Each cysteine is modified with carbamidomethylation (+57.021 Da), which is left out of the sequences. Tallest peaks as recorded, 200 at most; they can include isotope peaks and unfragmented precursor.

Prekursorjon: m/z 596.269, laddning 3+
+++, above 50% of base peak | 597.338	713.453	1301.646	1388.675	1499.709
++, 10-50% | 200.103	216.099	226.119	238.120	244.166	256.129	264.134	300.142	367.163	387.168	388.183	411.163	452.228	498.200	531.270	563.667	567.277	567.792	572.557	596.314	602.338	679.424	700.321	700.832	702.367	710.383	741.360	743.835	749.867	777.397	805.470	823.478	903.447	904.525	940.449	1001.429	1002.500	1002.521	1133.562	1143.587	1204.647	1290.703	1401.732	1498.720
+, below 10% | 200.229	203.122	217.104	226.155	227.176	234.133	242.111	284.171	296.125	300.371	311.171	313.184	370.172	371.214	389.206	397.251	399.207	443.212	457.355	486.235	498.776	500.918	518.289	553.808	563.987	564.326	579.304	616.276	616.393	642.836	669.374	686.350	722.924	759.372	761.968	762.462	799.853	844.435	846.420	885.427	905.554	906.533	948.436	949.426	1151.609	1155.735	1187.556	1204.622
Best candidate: TAQSPAMVGS[Phospho]PIRS[Phospho]PK
Match probability: 0.99
Modified residues: phosphorylation on S10 and phosphorylation on S14
Elemental formula: C69H121N21O28P2S
Intensity explained: 31%
Backbone bonds with an ion: 7 of 15
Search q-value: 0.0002
From protein: Transcription initiation factor TFIID subunit 3 (TAF3, Q5VWG9)
Residues: 288-303
Protein's organism: Homo sapiens
Residues the ladder does not order: T1-Q3, P5-A6, M7-V8, G9-S10, P11-R13, P15-K16
Interpreted peaks: 244.17 y2, 411.16 y3, 777.40 y6, 389.21 y6^2, 1001.43 y8, 616.28 y10^2, 700.32 y12^2, 743.84 y13^2, 388.18 b4, 226.16 y2-H2O, 313.18 y3-H3PO4, 679.42 y6-H3PO4, 846.42 y7-H3PO4, 903.45 y8-H3PO4, 452.23 y8-H3PO4^2, 1002.52 y9-H3PO4, 1133.56 y10-H3PO4, 567.28 y10-H3PO4^2, 1301.65 y12-H3PO4, 1388.68 y13-H3PO4, 370.17 b4-H2O, 238.12 int. SPA-H2O, 256.13 int. SPA, 399.21 int. PAMV

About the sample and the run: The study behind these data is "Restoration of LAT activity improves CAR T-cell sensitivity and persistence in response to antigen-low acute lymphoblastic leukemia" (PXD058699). Species sampled: Homo sapiens. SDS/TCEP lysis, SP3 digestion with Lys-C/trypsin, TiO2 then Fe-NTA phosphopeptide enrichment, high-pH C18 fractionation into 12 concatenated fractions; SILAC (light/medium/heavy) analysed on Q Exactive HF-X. Digest: trypsin. The peptides were measured on Q Exactive HF-X. These are deconvoluted peaks, so an ion of higher charge, the precursor included, can appear at its 1+ m/z.